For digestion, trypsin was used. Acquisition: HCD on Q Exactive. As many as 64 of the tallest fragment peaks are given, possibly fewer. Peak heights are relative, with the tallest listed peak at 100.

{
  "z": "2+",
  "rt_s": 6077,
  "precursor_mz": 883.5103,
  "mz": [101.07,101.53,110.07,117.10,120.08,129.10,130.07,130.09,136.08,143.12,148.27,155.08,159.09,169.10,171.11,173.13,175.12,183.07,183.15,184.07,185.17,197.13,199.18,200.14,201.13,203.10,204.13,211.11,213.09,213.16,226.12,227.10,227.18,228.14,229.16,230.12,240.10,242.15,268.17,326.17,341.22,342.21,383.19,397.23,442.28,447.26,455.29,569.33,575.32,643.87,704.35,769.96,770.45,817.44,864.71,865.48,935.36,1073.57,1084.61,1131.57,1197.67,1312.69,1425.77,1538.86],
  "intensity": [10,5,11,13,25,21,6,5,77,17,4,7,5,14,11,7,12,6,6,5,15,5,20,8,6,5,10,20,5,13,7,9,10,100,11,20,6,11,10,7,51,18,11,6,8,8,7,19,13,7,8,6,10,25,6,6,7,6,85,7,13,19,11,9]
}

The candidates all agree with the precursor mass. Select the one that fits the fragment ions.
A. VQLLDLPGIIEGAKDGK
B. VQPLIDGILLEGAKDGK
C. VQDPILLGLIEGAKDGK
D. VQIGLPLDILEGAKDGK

A, peptide VQLLDLPGIIEGAKDGK. The counts of b and y ions that match are 14 for A, 8 for B, 8 for C and 10 for D.

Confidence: firm
Ion assignments:
- 101.07: imm(Q)
- 129.10: y1-H2O+
- 130.09: y1-NH3+
- 143.12: int(GI-CO)
- 155.08: int(PG)
- 171.11: int(GI)
- 199.18: int(LL-CO)
- 200.14: a2+
- 204.13: y2+
- 211.11: b2-NH3+
- 227.18: int(LL)
- 228.14: b2+
- 242.15: int(QL)
- 268.17: int(LPG)
- 326.17: int(DLP)
- 341.22: b3+
- 383.19: int(DLPG)
- 447.26: y4+
- 569.33: b5+
- 575.32: y6+
- 704.35: y7+
- 769.96: y15++
- 817.44: y8+
- 1084.61: y11+
- 1197.67: y12+
- 1312.69: y13+
- 1425.77: y14+
- 1538.86: y15+